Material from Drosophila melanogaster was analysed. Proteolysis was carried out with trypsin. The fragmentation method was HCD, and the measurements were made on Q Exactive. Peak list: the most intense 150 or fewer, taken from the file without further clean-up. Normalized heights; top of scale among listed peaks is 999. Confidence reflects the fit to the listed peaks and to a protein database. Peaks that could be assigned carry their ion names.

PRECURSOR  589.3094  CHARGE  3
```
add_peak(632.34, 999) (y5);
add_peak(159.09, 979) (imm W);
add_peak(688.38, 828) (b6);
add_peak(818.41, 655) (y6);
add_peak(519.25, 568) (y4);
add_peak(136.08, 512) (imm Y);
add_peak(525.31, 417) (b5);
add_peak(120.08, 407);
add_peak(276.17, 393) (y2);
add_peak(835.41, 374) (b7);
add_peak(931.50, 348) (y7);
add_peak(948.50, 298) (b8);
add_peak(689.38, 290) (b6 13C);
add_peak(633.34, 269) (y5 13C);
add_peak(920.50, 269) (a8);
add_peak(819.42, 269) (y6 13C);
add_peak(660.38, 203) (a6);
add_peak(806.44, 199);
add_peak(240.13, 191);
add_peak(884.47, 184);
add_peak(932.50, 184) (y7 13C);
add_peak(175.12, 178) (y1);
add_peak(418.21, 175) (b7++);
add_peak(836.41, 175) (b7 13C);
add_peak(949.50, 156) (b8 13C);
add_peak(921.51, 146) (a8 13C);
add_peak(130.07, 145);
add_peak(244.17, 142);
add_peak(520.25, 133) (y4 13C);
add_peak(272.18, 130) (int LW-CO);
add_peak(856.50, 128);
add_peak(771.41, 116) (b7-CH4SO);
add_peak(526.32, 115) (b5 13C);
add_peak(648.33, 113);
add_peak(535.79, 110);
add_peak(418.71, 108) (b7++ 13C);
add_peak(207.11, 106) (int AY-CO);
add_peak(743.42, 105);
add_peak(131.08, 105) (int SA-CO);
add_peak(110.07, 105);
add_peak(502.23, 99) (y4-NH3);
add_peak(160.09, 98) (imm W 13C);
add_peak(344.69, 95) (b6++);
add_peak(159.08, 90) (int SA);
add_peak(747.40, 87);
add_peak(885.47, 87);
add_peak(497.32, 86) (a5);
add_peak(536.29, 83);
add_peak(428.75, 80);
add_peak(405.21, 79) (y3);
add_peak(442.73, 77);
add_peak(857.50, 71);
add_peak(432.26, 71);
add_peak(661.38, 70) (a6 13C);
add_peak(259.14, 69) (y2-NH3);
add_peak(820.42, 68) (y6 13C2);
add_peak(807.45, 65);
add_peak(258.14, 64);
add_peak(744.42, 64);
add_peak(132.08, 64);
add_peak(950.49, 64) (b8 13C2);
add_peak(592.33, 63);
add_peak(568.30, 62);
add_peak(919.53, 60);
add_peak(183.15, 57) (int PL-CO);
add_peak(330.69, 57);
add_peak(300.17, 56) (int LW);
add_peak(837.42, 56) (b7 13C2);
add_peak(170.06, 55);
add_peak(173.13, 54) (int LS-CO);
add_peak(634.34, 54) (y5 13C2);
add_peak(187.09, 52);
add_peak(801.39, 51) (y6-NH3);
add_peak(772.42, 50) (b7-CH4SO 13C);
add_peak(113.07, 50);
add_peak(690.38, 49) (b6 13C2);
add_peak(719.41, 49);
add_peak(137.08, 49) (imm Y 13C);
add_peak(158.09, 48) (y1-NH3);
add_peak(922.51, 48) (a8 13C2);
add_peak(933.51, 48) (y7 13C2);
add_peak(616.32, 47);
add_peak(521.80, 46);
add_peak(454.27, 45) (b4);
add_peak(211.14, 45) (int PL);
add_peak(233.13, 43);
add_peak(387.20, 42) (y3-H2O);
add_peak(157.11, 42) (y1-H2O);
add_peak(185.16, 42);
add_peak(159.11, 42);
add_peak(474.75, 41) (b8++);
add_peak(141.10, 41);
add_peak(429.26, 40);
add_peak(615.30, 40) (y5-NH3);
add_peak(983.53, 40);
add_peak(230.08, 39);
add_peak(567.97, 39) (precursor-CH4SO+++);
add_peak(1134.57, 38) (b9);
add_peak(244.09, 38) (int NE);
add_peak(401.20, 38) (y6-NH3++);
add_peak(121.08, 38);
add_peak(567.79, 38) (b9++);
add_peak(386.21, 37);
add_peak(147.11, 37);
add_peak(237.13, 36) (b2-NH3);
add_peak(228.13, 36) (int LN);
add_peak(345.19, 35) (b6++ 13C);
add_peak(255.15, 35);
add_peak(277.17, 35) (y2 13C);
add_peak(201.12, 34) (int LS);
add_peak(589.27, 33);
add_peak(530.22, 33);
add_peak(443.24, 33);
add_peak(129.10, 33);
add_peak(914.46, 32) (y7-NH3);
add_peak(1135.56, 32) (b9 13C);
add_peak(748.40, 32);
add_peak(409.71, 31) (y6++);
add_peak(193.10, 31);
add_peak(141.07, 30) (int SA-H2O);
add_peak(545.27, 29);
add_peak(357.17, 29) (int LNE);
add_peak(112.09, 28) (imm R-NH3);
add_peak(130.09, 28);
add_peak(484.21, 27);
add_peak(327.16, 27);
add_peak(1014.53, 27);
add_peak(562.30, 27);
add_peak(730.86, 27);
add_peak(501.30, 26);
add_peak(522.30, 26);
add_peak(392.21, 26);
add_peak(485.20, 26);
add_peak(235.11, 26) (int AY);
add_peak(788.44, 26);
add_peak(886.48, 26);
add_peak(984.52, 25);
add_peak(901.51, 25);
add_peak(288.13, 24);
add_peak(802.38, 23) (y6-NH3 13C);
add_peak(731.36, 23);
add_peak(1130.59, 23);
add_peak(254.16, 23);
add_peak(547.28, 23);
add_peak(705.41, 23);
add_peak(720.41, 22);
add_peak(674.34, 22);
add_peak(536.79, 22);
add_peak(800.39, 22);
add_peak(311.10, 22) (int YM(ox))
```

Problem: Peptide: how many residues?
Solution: It contains 14 residues.

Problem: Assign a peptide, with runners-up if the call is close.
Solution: RPLSAYM(ox)LWLNETR
Estimated confidence: 0.99

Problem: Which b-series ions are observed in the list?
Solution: b4, b5, b6, b7, b8 and b9.

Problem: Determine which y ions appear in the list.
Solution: y1, y2, y3, y4, y5, y6 and y7.

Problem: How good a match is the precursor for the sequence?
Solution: Calculation gives m/z 589.3067, hence an error of +4.7 ppm.

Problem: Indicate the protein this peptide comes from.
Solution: High mobility group protein Z (HmgZ, Q06943), residues 8 to 21.